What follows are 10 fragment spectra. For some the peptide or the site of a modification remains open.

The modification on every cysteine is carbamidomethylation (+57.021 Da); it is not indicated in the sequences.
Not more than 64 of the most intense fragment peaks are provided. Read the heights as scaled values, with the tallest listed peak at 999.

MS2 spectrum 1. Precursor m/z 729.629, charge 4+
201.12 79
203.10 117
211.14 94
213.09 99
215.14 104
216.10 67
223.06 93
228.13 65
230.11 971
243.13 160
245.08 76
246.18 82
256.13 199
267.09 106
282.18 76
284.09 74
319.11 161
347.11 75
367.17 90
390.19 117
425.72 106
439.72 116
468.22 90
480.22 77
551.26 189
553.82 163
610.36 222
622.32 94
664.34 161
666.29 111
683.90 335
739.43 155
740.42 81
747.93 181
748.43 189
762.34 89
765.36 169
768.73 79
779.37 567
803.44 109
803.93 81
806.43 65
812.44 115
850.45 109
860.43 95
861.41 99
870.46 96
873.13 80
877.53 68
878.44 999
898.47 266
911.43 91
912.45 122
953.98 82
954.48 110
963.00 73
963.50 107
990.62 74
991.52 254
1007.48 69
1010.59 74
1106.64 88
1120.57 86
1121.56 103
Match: LGEHNIN[Deamidated]VLEGN[Deamidated]EQFIDAANIIKHPK [more likely than not, 80%]; alternatively LGEHNIN[Deamidated]VLEGNEQ[Deamidated]FIDAANIIKHPK [less likely, 5%]
Localization is not certain.
Neutral mass: 2914.487 Da
Peak assignments (first sequence): {"y10": 1106.64, "y10++": 553.82, "y11++": 610.36, "y12++": 683.90, "y13++": 747.93, "y14++": 812.44, "y16++": 898.47, "y17++": 963.00, "b5": 551.26, "b6": 664.34, "b7": 779.37, "b7++": 390.19, "b8": 878.44, "b8++": 439.72, "b9": 991.52, "b10": 1120.57, "y14-H2O++": 803.44, "y14-NH3++": 803.93, "y17-H2O++": 953.98, "y17-NH3++": 954.48, "b7-NH3": 762.34, "b8-H2O": 860.43, "b8-NH3": 861.41, "a8": 850.45, "int. LE-CO": 215.14, "int. NI": 228.13, "int. LE": 243.13, "int. N[Deamidated]E": 245.08, "int. HNIN[Deamidated]": 480.22, "y13++ M+1": 748.43, "y17++ M+1": 963.50, "b10 M+1": 1121.56}

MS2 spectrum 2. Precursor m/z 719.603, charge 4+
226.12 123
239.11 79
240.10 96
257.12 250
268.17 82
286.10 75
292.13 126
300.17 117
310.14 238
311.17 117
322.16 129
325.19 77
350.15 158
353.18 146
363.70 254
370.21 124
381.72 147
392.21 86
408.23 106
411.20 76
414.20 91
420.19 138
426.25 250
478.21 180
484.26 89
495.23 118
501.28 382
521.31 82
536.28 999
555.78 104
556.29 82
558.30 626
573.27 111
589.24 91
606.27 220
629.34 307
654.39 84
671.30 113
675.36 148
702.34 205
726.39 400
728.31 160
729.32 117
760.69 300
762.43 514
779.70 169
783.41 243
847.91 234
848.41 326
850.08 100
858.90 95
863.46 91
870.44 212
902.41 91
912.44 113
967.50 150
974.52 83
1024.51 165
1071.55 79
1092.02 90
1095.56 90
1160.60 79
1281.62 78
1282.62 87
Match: GLTGPIGPPGPAGAPGDKGESGPSGPAGPTGAR and a potassium ion in place of a proton (+37.956 Da), position not fixed by the fragments [about even, 40%]
Neutral mass: 2874.383 Da
Peak assignments: {"y5": 501.28, "y6": 558.30, "y7": 629.34, "y8": 726.39, "y8++": 363.70, "y9": 783.41, "y9++": 392.21, "y10": 870.44, "y11": 967.50, "y11++": 484.26, "y12": 1024.51, "y20++": 902.41, "y26+++": 760.69, "y27+++": 779.70, "b4-H2O": 311.17, "b5-H2O": 408.23, "b6-H2O": 521.31, "int. GPA": 226.12, "int. GPI": 268.17, "int. GPIG": 325.19}

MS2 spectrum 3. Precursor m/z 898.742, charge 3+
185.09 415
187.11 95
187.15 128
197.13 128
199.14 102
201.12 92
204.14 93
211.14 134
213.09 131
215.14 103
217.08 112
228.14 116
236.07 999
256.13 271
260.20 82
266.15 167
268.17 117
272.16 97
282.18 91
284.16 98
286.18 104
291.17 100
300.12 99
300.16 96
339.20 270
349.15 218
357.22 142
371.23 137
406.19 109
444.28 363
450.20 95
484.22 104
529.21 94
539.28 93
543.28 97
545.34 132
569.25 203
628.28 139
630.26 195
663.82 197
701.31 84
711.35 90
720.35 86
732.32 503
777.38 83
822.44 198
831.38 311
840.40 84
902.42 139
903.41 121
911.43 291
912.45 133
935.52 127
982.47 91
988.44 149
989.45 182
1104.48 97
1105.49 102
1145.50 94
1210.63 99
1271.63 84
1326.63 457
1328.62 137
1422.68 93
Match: SSTTAYMQLSSLTSEDSAVYYCAR with an M+3 precursor [highly likely, 85%]; alternatively SSSTTYMQLASLTSEDSAVYYCAR with an M+3 precursor [less likely, 5%]
The evidence is split between these peptides.
Modifications: only the fixed ones
Calculated monoisotopic mass: 2690.1840 Da
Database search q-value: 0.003
Neutral mass: 2693.204 Da (M+3 peak)
Residues whose order the peaks leave open: S1-Q8, L9-E15, C22-R24
Peak assignments (first sequence): {"y3": 406.19, "y4": 569.25, "y5": 732.32, "y6": 831.38, "y7": 902.42, "y8": 989.45, "y9": 1104.48, "y16++": 911.43, "y9 M+1": 1105.49}

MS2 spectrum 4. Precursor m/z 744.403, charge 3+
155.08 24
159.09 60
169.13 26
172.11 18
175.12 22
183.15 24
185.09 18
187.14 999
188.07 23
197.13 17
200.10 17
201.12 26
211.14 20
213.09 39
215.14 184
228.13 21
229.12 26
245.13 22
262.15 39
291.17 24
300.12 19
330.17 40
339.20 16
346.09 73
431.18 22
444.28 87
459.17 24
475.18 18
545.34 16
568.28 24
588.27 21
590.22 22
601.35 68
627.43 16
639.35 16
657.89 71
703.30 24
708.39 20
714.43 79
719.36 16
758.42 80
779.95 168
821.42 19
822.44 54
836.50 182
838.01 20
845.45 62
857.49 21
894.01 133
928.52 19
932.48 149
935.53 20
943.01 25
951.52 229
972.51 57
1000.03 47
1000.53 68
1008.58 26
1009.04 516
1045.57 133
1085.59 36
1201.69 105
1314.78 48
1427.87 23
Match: TLN[Deamidated]N[Deamidated]DIMLIKLSSP[Oxidation]VTLNAR [highly likely, 90%]
Modifications: deamidation on N3, deamidation on N4 and oxidation on P14
Calculated monoisotopic mass: 2230.1879 Da
Neutral mass: 2230.187 Da
Residues whose order the peaks leave open: T1-L2, K10-A19
Peak assignments: {"y1": 175.12, "y11": 1201.69, "y11++": 601.35, "y12": 1314.78, "y12++": 657.89, "y13": 1427.87, "y13++": 714.43, "y14++": 779.95, "y15++": 836.50, "y16++": 894.01, "y17++": 951.52, "y18++": 1009.04, "b2": 215.14, "b3": 330.17, "y17-NH3++": 943.01, "y18-H2O++": 1000.03, "y18-NH3++": 1000.53, "b2-H2O": 197.13, "a2": 187.14, "int. LS": 201.12, "int. LN": 228.13, "int. LN[Deamidated]": 229.12, "int. IM": 245.13, "int. N[Deamidated]N[Deamidated]D": 346.09, "int. LN[Deamidated]N[Deamidated]D": 459.17, "int. N[Deamidated]DIM": 475.18}

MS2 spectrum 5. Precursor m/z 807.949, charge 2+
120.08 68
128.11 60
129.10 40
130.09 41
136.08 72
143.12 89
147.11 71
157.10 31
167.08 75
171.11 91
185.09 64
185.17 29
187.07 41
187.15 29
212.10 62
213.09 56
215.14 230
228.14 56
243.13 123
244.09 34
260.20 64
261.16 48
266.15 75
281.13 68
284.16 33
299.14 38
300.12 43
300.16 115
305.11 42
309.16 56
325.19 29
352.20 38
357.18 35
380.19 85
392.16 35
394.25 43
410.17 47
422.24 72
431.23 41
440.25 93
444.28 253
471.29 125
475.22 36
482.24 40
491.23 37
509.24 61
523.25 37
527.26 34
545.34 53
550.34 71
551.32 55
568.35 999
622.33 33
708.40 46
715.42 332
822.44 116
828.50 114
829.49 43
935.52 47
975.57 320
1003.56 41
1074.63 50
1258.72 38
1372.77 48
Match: LEGGPSVFIFPPNIK [almost certain, 99%]
Modifications: none
Calculated monoisotopic mass: 1613.8817 Da
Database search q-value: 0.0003
Neutral mass: 1613.883 Da
Residues whose order the peaks leave open: L1-E2, P5-S6, P12-N13
Peak assignments: {"y1": 147.11, "y2": 260.20, "y4": 471.29, "y5": 568.35, "y6": 715.42, "y7": 828.50, "y8": 975.57, "y9": 1074.63, "y11": 1258.72, "y13": 1372.77, "b2": 243.13, "b3": 300.16, "b4": 357.18, "y1-H2O": 129.10, "y1-NH3": 130.09, "y5-NH3": 551.32, "b6-H2O": 523.25, "b7-H2O": 622.33, "a2": 215.14, "int. PS-CO": 157.10, "int. PS-H2O": 167.08, "int. PS": 185.09, "int. EG": 187.07, "int. PN": 212.10, "int. NI": 228.14, "int. EGG": 244.09, "int. FI": 261.16, "int. PSV-H2O": 266.15, "int. PSV": 284.16, "int. GGPS": 299.14, "int. PPN": 309.16, "int. PNI": 325.19, "int. PPNI": 422.24, "int. PSVF": 431.23, "immonium F": 120.08}

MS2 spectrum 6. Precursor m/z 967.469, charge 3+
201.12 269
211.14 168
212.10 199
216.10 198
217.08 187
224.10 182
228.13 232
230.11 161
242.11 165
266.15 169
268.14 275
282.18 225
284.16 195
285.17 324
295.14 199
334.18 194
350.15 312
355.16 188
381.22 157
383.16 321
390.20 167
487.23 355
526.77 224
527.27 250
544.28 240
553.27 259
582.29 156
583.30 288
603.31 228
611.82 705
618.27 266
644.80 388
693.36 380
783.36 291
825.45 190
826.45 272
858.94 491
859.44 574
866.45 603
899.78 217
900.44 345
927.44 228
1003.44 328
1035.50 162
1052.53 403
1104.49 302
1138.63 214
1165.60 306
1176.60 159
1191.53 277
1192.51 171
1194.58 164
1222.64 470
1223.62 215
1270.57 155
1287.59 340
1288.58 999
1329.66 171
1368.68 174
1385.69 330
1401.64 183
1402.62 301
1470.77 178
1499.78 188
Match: QRPGQGLEWIGYINPSTGYTEYNQ[Deamidated]K [highly likely, 85%]; alternatively QRPGQGLEWIGYINPSTGYTEYN[Deamidated]QK [less likely, 15%]
Localization is not certain.
Modifications: deamidation on Q24
Calculated monoisotopic mass: 2899.3777 Da
Neutral mass: 2899.385 Da
Residues whose order the peaks leave open: Q1-R2, P3-E8, G18-Y19, T20-E21, N23-K25
Peak assignments (first sequence): {"y3": 390.20, "y4": 553.27, "y6": 783.36, "y8": 1003.44, "y9": 1104.49, "y10": 1191.53, "y11": 1288.58, "y11++": 644.80, "y12": 1402.62, "b2": 285.17, "b8": 866.45, "b9": 1052.53, "b9++": 526.77, "b10": 1165.60, "b10++": 583.30, "b11": 1222.64, "b11++": 611.82, "b12": 1385.69, "b12++": 693.36, "y11-H2O": 1270.57, "b2-NH3": 268.14, "b9-NH3": 1035.50, "b11-NH3++": 603.31, "b12-NH3": 1368.68, "int. NP": 212.10, "int. IN": 228.13, "int. IGY": 334.18, "int. PGQGLE": 582.29, "b9++ M+1": 527.27}

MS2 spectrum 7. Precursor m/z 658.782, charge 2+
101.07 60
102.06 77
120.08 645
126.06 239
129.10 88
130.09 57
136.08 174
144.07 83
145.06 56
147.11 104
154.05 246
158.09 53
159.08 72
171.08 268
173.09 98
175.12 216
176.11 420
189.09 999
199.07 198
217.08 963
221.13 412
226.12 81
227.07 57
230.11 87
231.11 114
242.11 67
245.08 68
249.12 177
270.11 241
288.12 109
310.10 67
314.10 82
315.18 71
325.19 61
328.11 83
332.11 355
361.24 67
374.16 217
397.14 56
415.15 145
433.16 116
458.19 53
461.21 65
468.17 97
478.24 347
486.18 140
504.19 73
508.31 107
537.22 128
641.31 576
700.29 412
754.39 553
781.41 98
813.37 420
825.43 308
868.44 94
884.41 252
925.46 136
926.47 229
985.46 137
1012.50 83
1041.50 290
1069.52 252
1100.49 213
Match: unknown
Neutral mass: 1315.549 Da

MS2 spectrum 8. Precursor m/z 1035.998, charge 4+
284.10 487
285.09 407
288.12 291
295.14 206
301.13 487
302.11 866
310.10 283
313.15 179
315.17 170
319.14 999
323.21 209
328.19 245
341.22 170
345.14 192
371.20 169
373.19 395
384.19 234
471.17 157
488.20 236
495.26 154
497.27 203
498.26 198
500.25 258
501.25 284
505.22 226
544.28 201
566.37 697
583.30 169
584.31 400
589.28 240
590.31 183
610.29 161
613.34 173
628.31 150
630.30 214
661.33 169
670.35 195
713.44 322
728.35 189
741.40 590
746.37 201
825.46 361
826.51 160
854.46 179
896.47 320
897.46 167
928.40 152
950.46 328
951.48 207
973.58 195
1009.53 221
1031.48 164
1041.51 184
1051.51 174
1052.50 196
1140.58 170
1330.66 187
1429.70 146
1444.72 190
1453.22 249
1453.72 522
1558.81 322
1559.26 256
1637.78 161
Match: unknown
Neutral mass: 4139.963 Da

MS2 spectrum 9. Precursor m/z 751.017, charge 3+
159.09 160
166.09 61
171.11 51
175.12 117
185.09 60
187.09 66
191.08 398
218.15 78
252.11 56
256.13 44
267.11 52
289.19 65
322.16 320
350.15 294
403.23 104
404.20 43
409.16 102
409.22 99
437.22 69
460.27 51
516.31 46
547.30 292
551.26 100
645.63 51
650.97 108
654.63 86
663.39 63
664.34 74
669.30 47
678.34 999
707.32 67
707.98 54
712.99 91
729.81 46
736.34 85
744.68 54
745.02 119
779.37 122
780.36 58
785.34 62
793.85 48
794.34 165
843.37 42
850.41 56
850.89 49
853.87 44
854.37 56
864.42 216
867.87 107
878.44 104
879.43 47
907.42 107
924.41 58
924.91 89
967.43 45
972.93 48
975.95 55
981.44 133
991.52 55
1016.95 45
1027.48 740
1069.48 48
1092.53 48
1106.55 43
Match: LGEHNIDVLEGGEQFIDAEK and a potassium ion in place of a proton (+37.956 Da), position not fixed by the fragments [about even, 40%]
Neutral mass: 2250.029 Da
Peak assignments: {"y14++": 794.34, "y15++": 850.89, "y19++": 1069.48, "b2": 171.11, "b4": 437.22, "b5": 551.26, "b6": 664.34, "b7": 779.37, "b8": 878.44, "b9": 991.52, "y14-H2O++": 785.34, "y17-H2O++": 967.43, "a4": 409.22, "precursor-H2O+++": 745.02}

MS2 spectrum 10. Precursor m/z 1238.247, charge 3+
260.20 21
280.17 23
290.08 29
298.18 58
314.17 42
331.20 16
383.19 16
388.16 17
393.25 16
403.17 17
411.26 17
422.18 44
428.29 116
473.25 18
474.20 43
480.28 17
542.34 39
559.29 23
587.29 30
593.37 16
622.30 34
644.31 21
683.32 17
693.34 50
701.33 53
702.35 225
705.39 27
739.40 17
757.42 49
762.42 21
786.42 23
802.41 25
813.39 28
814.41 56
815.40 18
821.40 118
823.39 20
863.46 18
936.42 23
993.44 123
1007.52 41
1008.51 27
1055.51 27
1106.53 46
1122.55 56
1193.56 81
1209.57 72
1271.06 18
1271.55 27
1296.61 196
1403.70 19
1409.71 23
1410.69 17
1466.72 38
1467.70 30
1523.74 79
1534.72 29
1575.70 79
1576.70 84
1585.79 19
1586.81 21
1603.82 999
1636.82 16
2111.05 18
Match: no confident match
Neutral mass: 3711.719 Da

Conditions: Peptides were produced with trypsin as the protease. For these measurements the instrument was Q Exactive HF and fragmentation was done by HCD.